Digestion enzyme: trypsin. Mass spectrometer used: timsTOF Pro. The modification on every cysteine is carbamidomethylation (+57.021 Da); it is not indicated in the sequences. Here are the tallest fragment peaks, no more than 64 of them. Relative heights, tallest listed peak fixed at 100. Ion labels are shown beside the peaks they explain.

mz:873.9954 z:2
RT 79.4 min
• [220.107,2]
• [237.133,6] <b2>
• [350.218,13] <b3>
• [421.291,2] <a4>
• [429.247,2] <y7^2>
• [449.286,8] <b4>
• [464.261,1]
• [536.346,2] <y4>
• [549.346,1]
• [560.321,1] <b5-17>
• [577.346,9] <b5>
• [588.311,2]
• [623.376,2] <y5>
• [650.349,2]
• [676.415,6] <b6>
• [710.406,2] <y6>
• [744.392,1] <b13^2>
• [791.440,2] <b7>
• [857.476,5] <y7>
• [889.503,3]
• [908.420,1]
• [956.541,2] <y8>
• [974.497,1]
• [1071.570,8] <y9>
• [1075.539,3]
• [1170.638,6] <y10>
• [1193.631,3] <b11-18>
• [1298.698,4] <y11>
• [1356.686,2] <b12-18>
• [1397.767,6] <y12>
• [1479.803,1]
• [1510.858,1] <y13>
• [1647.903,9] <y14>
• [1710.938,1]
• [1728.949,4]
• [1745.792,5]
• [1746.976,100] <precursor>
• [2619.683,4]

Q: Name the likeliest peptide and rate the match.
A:
* VHIVQVDVFSSYILK [99%]